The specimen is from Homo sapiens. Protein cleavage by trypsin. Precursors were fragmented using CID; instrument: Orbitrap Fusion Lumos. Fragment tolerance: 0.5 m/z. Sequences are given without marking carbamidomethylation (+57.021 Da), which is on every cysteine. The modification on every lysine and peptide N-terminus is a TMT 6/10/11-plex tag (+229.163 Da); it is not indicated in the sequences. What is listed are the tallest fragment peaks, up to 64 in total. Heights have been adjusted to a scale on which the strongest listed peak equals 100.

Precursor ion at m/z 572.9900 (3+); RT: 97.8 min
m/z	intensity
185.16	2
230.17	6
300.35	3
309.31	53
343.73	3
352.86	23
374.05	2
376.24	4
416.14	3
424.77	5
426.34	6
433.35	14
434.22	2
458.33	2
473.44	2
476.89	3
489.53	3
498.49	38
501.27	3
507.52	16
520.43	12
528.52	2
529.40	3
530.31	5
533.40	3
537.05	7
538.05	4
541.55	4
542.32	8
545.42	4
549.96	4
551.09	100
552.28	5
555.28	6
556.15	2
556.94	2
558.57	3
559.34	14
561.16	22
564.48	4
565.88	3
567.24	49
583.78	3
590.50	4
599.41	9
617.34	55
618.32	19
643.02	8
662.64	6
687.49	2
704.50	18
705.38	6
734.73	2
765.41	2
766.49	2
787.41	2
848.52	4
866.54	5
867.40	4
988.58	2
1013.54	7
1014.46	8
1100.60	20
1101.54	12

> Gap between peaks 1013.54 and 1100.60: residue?
It works out to 87.06, which fits serine (S) (residue mass 87.03).

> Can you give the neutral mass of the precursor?
Neutral mass: 1715.948 Da; formula: (m/z − 1.00728) × 3.

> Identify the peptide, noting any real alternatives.
SFSLTTFSPSGK (0.99)

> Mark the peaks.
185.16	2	none
230.17	6	none
300.35	3	none
309.31	53	y_4^2
343.73	3	none
352.86	23	y_5^2
374.05	2	none
376.24	4	y_1
416.14	3	none
424.77	5	none
426.34	6	y_6^2
433.35	14	y_2
434.22	2	y_2 13C
458.33	2	none
473.44	2	none
476.89	3	y_7^2
489.53	3	none
498.49	38	b_7-H2O^2
501.27	3	none
507.52	16	b_7^2
520.43	12	y_3
528.52	2	none
529.40	3	none
530.31	5	none
533.40	3	b_3-H2O
537.05	7	none
538.05	4	none
541.55	4	none
542.32	8	none
545.42	4	none
549.96	4	none
551.09	100	b_8^2
552.28	5	none
555.28	6	none
556.15	2	none
556.94	2	none
558.57	3	none
559.34	14	none
561.16	22	none
564.48	4	none
565.88	3	none
567.24	49	precursor-H2O^3
583.78	3	y_9^2
590.50	4	none
599.41	9	b_9^2 or y_4-H2O
617.34	55	y_4
618.32	19	y_4 13C
643.02	8	b_10^2
662.64	6	none
687.49	2	none
704.50	18	y_5
705.38	6	y_5 13C
734.73	2	none
765.41	2	b_5
766.49	2	none
787.41	2	none
848.52	4	b_6-H2O
866.54	5	b_6
867.40	4	none
988.58	2	none
1013.54	7	b_7
1014.46	8	none
1100.60	20	b_8
1101.54	12	b_8 13C

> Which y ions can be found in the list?
y1, y2, y3, y4, y5, y6, y7 and y9.

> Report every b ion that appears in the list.
b5, b6, b7, b8 and b10.

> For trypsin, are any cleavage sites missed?
Zero.